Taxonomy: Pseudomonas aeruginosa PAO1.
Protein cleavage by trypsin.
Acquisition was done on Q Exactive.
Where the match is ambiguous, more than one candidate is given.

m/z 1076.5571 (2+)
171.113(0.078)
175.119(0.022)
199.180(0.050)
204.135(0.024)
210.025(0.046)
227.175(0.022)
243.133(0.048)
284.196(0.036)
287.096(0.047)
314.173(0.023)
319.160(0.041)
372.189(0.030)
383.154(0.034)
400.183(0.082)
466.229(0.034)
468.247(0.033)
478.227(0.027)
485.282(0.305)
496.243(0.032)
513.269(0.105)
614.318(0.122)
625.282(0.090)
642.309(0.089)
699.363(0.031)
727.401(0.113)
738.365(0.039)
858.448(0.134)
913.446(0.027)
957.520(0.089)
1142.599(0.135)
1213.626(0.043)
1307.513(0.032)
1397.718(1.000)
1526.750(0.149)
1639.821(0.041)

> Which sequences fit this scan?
{"ILGNDLEPSAGQVMLEPNVR": "99%"}

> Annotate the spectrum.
[(171.113, "internal LG"), (175.119, "y1"), (199.180, "a2"), (227.175, "b2"), (243.133, "internal LE"), (284.196, "b3"), (287.096, "internal GND"), (400.183, "internal LGND"), (468.247, "y4-NH3"), (485.282, "y4"), (496.243, "b5-NH3"), (513.269, "b5"), (614.318, "y5"), (699.363, "y13++"), (727.401, "y6"), (738.365, "b7-NH3"), (858.448, "y7"), (957.520, "y8"), (1142.599, "y10"), (1213.626, "y11"), (1397.718, "y13"), (1526.750, "y14"), (1639.821, "y15")]

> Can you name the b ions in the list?
b2, b3 and b5.

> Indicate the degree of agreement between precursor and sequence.
Calculated m/z 1076.5570 implies an error of +0.1 ppm.